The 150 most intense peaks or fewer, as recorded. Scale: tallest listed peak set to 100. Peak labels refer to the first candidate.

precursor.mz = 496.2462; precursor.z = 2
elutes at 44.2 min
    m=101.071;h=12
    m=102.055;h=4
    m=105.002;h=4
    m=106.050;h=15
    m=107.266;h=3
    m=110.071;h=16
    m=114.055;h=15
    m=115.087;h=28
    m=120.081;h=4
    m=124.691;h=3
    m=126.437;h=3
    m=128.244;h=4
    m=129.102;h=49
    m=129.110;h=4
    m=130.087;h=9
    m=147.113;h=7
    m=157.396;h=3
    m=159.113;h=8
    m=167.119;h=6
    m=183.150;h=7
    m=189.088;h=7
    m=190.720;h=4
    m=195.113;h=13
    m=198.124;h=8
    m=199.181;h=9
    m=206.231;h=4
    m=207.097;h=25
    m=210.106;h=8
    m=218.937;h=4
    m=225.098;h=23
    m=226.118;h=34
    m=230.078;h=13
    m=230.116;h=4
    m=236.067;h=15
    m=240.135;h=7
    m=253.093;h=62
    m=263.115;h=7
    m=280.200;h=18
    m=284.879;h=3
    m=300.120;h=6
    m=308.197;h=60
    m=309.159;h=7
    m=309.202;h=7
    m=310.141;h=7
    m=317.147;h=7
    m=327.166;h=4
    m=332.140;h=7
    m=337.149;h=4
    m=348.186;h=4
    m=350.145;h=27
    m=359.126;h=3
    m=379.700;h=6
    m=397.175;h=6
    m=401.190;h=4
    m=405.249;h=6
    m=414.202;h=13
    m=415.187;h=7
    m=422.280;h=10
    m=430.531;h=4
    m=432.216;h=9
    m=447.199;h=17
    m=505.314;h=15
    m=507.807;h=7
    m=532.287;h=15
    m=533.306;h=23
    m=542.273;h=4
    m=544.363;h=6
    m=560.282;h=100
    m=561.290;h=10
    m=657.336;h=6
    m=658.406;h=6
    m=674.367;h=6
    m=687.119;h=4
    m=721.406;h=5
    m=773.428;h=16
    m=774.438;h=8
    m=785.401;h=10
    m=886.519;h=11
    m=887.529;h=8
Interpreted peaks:
- 560.282: b5
- 253.093: b2
- 308.197: int PPL
- 350.145: b3
- 207.097: y2
- 533.306: int PPLPQ
- 225.098: a2
- 447.199: b4
- 110.071: imm H
- 106.050: y1
- 532.287: a5
- 414.202: y4-H2O
- 101.071: imm Q
- 785.401: b7
- 561.290: b5 13C
- 189.088: y2-H2O
- 332.140: b3-H2O
- 415.187: y4-NH3
- 317.147: y3-H2O
- 309.159: int PQT-H2O
- 309.202: int PPL 13C
- 405.249: int PPLP
- 657.336: b6
- 327.166: int PQT
- 542.273: b5-H2O
Shortlist:
1. DHPPLPQTS, confident, 99%
Elemental formula: C43H66N12O15 | Calculated monoisotopic mass: 990.4771 Da | Precursor error: +0.8 ppm | Intensity explained: 51% | Bonds covered: 7 of 8 | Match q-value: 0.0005 | Observed mass: 990.478 Da | Stretches of unproven order: D1-H2

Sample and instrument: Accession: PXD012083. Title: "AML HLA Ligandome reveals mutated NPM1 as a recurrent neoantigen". Sample species: Homo sapiens. Recorded for this sample: material: peripheral blood mononuclear cells; clinical group: acute myeloid leukemia; extract: HLA-bound peptides (immunoprecipitation). The peptides were analyzed without enzymatic digestion. MS2 fragmentation method: HCD.